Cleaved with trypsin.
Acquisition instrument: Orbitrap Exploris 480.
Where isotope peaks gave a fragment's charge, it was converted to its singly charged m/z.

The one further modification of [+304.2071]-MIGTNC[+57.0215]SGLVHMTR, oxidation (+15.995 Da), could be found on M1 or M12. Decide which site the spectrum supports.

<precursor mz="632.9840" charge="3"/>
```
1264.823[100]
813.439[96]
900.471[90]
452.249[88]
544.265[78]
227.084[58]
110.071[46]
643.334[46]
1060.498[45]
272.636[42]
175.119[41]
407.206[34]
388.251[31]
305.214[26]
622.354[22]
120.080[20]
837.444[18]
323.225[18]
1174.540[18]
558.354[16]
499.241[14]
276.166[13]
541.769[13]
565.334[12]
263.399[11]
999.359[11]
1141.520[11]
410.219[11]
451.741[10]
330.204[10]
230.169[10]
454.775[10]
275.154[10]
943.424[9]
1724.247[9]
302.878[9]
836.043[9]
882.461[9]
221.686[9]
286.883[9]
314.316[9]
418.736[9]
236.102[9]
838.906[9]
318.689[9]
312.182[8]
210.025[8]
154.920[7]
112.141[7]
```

The assignment to M1 agrees with b1 at 452.249, y7 at 813.439 and y8 at 900.471, while the assignment to M12 does not. [+304.2071]-M[+15.9949]IGTNC[+57.0215]SGLVHMTR, modified at M1.

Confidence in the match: secure, 99%
Peak annotations: {"y1 +R": 175.119, "y2 +T": 276.166, "y3 +M": 407.206, "y4 +H": 544.265, "y4(2+)": 272.636, "y5 +V": 643.334, "y7 +GL": 813.439, "y8 +S": 900.471, "y9 +C[+57.0215]": 1060.498, "y10 +N": 1174.540, "b1 +[+304.2071]-M[+15.9949]": 452.249, "b2 +I": 565.334, "b3 +G": 622.354, "b5 +TN": 837.444, "b8 +C[+57.0215]SG": 1141.520, "y8-H2O": 882.461, "b3-CH4SO": 558.354, "immonium H": 110.071, "whole tag": 305.214}